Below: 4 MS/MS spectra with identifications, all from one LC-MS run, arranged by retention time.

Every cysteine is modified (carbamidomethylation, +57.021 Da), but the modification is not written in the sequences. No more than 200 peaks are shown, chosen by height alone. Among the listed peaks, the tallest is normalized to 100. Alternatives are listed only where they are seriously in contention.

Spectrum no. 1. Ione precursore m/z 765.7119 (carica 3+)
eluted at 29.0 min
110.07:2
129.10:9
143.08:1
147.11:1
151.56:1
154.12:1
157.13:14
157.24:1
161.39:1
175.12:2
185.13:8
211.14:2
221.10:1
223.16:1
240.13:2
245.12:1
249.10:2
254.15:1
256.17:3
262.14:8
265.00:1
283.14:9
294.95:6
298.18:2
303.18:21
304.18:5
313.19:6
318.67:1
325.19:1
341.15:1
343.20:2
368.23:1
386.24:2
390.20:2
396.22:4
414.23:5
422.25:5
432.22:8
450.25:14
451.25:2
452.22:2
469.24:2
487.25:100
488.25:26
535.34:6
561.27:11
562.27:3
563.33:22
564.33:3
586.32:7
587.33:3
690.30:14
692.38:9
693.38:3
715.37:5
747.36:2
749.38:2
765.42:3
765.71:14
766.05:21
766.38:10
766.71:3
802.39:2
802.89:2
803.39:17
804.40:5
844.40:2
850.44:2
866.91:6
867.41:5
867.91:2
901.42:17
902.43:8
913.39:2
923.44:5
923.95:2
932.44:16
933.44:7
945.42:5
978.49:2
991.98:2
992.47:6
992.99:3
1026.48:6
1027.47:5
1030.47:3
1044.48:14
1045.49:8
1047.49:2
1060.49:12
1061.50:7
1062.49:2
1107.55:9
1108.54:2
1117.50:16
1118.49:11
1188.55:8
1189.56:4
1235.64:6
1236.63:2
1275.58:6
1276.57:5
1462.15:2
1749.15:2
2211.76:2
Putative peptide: AIQHIEGTQEKQELEEEQR (confident, 99%)
Observed mass: 2294.114 Da
Order not shown by the fragments: A1-I2
Ion assignments: 175.12 [y1], 303.18 [y2], 432.22 [y3], 561.27 [y4], 690.30 [y5], 803.39 [y6], 932.44 [y7], 1060.49 [y8], 802.39 [y13^2], 866.91 [y14^2], 923.44 [y15^2], 991.98 [y16^2], 185.13 [b2], 313.19 [b3], 450.25 [b4], 563.33 [b5], 692.38 [b6], 749.38 [b7], 850.44 [b8], 978.49 [b9], 1107.55 [b10], 1235.64 [b11], 1047.49 [y17-NH3^2], 157.13 [a2], 422.25 [a4], 535.34 [a5], 765.71 [prec^3], 487.25 [internal TQEK], 110.07 [immonium H], 304.18 [y2+i], 451.25 [b4+i], 488.25 [internal TQEK+i], 562.27 [y4+i], 564.33 [b5+i], 693.38 [b6+i], 766.05 [prec^3+i], 802.89 [y13^2+i], 804.40 [y6+i], 867.41 [y14^2+i], 867.91 [y14^2+2i], 923.95 [y15^2+i], 933.44 [y7+i], 1236.63 [b11+i]

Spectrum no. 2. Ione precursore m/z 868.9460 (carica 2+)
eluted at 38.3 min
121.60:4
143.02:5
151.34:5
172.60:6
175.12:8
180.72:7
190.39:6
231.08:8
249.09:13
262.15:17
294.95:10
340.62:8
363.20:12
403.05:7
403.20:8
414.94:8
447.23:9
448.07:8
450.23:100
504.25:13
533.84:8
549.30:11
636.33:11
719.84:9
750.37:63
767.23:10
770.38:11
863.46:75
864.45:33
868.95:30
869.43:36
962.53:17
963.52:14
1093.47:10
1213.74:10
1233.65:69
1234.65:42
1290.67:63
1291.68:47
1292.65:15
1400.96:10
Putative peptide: VVTM[Oxidation]GPSSVINSVSTSR (confident, 99%)
Observed mass: 1735.877 Da
Order not shown by the fragments: V1-M4, P6-S8
Ion assignments: 175.12 [y1], 262.15 [y2], 363.20 [y3], 450.23 [y4], 549.30 [y5], 636.33 [y6], 750.37 [y7], 863.46 [y8], 962.53 [y9], 1233.65 [y12], 1290.67 [y13], 447.23 [b4], 504.25 [b5], 868.95 [prec^2], 231.08 [internal TM[Oxidation]-H2O], 249.09 [internal TM[Oxidation]], 1234.65 [y12+i], 1291.68 [y13+i]

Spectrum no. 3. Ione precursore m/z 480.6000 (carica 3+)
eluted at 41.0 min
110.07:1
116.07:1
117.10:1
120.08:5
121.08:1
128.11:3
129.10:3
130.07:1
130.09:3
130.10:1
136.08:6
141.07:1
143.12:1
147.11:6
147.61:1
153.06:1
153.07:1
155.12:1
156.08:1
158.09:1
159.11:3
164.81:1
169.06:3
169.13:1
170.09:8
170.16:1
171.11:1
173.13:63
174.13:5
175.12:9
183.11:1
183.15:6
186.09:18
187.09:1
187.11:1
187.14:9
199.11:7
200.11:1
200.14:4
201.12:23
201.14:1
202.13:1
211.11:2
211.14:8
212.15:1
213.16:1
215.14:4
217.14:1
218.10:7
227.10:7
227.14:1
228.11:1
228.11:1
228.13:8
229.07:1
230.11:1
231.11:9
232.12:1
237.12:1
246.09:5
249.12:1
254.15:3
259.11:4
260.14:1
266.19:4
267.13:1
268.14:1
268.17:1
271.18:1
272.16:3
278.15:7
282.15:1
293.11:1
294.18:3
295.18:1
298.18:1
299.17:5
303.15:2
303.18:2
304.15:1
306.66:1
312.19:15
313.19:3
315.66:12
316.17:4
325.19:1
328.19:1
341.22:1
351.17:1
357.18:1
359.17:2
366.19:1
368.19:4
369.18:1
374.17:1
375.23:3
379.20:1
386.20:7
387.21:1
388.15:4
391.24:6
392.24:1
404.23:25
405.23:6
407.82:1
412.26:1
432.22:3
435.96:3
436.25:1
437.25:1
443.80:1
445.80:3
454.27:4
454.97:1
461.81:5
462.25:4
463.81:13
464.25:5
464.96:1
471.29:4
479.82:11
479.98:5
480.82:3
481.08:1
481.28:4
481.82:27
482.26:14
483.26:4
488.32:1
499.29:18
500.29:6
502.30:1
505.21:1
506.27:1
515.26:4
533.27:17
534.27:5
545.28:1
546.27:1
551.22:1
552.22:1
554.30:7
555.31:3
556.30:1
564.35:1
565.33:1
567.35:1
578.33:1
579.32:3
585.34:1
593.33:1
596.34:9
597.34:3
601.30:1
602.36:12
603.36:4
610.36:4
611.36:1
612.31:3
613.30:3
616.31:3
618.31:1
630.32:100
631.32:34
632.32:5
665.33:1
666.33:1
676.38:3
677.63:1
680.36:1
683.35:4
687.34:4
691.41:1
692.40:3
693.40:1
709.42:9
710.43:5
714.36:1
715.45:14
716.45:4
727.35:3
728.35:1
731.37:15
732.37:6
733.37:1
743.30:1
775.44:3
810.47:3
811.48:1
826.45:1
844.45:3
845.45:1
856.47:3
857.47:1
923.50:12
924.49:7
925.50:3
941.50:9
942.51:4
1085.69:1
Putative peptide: SLANIPLTPETQR (confident, 99%)
Observed mass: 1438.778 Da
Order not shown by the fragments: S1-L2
Ion assignments: 175.12 [y1], 303.18 [y2], 404.23 [y3], 533.27 [y4], 267.13 [y4^2], 630.32 [y5], 315.66 [y5^2], 731.37 [y6], 366.19 [y6^2], 844.45 [y7], 941.50 [y8], 201.12 [b2], 272.16 [b3], 386.20 [b4], 499.29 [b5], 596.34 [b6], 709.42 [b7], 810.47 [b8], 158.09 [y1-NH3], 515.26 [y4-H2O], 612.31 [y5-H2O], 306.66 [y5-H2O^2], 357.18 [y6-H2O^2], 826.45 [y7-H2O], 923.50 [y8-H2O], 462.25 [y8-H2O^2], 183.11 [b2-H2O], 254.15 [b3-H2O], 368.19 [b4-H2O], 369.18 [b4-NH3], 482.26 [b5-NH3], 578.33 [b6-H2O], 579.32 [b6-NH3], 691.41 [b7-H2O], 692.40 [b7-NH3], 173.13 [a2], 471.29 [a5], 171.11 [internal TP-CO], 183.15 [internal IP-CO], 186.09 [internal AN], 187.14 [internal LT-CO], 199.11 [internal TP], 200.14 [internal NI-CO], 211.14 [internal IP], 215.14 [internal LT], 227.10 [internal PE], 228.13 [internal NI], 230.11 [internal TQ], 294.18 [internal PLT-H2O], 299.17 [internal LAN], 312.19 [internal PLT], 412.26 [internal LANI], 174.13 [a2+i], 187.09 [internal AN+i], 200.11 [internal TP+i], 201.14 [internal NI-CO+i], 202.13 [b2+i], 212.15 [internal IP+i], 228.11 [internal PE+i], 295.18 [internal PLT-H2O+i], 313.19 [internal PLT+i], 316.17 [y5^2+i], 387.21 [b4+i], 405.23 [y3+i], 483.26 [b5-NH3+i], 500.29 [b5+i], 534.27 [y4+i], 597.34 [b6+i], 631.32 [y5+i], 632.32 [y5+2i], 693.40 [b7-NH3+i], 710.43 [b7+i], 732.37 [y6+i], 733.37 [y6+2i], 845.45 [y7+i], 924.49 [y8-H2O+i], 925.50 [y8-H2O+2i], 942.51 [y8+i]

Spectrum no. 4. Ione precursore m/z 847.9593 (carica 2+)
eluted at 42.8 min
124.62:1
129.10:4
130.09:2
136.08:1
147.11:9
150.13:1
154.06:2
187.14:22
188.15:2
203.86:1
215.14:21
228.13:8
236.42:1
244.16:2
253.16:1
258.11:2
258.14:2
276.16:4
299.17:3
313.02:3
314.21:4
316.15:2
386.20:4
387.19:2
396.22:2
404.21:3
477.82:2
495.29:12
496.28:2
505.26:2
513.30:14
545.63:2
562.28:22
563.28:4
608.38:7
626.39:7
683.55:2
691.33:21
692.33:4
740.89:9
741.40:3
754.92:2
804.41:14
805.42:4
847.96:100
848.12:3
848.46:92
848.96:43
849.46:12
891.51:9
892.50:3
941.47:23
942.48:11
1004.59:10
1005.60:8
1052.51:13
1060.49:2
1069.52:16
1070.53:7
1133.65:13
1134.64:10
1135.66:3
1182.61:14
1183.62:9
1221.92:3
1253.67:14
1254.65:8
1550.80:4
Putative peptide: TIVQAIQHIEGTQEK (confident, 99%)
Observed mass: 1693.904 Da
Order not shown by the fragments: T1-I2, Q4-A5
Ion assignments: 147.11 [y1], 276.16 [y2], 404.21 [y3], 505.26 [y4], 562.28 [y5], 691.33 [y6], 804.41 [y7], 941.47 [y8], 1069.52 [y9], 1182.61 [y10], 740.89 [y13^2], 215.14 [b2], 314.21 [b3], 513.30 [b5], 626.39 [b6], 891.51 [b8], 1004.59 [b9], 129.10 [y1-H2O], 130.09 [y1-NH3], 258.14 [y2-H2O], 386.20 [y3-H2O], 387.19 [y3-NH3], 1052.51 [y9-NH3], 495.29 [b5-H2O], 496.28 [b5-NH3], 608.38 [b6-H2O], 187.14 [a2], 847.96 [prec^2], 228.13 [internal VQ], 258.11 [internal QE], 299.17 [internal VQA], 188.15 [a2+i], 563.28 [y5+i], 692.33 [y6+i], 741.40 [y13^2+i], 848.46 [prec^2+i], 848.96 [prec^2+2i], 849.46 [prec^2+3i], 892.50 [b8+i], 942.48 [y8+i], 1005.60 [b9+i], 1070.53 [y9+i], 1183.62 [y10+i]

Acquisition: The sample originates from Homo sapiens. The fragments were produced by HCD.